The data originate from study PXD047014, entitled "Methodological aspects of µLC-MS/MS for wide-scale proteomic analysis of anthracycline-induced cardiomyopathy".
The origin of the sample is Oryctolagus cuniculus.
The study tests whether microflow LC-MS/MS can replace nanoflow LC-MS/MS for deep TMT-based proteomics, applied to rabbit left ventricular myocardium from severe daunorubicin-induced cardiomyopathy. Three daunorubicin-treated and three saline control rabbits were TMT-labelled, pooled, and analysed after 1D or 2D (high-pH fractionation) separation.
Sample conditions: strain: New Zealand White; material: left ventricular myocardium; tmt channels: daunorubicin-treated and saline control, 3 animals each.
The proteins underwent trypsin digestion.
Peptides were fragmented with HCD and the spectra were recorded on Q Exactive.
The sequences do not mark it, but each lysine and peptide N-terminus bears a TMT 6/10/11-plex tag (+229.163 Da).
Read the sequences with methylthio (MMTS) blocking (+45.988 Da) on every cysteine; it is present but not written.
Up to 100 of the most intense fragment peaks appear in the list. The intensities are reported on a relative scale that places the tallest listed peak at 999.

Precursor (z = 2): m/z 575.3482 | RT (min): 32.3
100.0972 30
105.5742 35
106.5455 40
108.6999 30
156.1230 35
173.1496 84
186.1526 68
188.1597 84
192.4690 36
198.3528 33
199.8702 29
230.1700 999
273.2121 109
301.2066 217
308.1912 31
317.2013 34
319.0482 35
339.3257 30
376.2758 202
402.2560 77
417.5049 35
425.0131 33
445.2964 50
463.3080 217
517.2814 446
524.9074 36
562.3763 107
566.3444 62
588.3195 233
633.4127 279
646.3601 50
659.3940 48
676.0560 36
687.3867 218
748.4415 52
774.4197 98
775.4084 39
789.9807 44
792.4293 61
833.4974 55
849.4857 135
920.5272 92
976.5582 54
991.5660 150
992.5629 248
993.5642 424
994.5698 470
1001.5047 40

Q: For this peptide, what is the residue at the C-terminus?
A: That is lysine (K).

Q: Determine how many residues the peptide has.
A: 7 residues.

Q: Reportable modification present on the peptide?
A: No.

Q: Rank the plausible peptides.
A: ATDAVSK (prob. 99%)

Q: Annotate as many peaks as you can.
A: 376.28 y1 +K; 463.31 y2 +S; 562.38 y3 +V; 633.41 y4 +A; 748.44 y5 +D; 849.49 y6 +T; 301.21 b1 +A; 402.26 b2 +T; 517.28 b3 +D; 588.32 b4 +A; 687.39 b5 +V; 774.42 b6 +S; 445.30 y2-H2O; 273.21 a1; 659.39 a5; 566.34 precursor-H2O++; 230.17 whole tag

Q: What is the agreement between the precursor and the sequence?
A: Computed m/z 575.3476, giving +1.0 ppm error.